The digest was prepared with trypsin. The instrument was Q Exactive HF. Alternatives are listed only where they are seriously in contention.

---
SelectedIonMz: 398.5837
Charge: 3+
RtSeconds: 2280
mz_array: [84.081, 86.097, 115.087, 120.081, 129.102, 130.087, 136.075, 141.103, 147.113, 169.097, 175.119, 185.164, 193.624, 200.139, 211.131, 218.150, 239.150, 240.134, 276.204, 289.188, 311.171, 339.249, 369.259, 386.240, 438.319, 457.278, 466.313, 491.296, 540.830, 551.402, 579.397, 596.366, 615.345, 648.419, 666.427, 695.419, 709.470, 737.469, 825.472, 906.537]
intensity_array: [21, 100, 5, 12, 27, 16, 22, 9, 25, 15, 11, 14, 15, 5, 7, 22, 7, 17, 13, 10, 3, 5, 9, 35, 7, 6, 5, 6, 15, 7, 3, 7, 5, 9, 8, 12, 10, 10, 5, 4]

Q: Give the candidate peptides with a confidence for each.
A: IVRPISAAPAAK - secure, 99%

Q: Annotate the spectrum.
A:
84.081 K-NH3 immonium
86.097 L/I immonium
129.102 y1-H2O
130.087 y1-NH3
141.103 int(AP-CO)
147.113 y1
169.097 int(AP)
185.164 a2
193.624 y4++
200.139 y2-H2O
218.150 y2
240.134 int(AAP)
289.188 y3
311.171 int(AAPA)
369.259 b3
386.240 y4
438.319 a4
457.278 y5
466.313 b4
491.296 y10++
540.830 y11++
551.402 a5
579.397 b5
615.345 y7
648.419 b6-H2O
666.427 b6
709.470 a7
737.469 b7

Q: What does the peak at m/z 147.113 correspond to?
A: m/z 147.113 is identified as y1, representing the last residue (K), charge 1+.

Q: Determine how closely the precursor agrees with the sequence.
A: Calculated m/z 398.5837 implies an error of +0.1 ppm.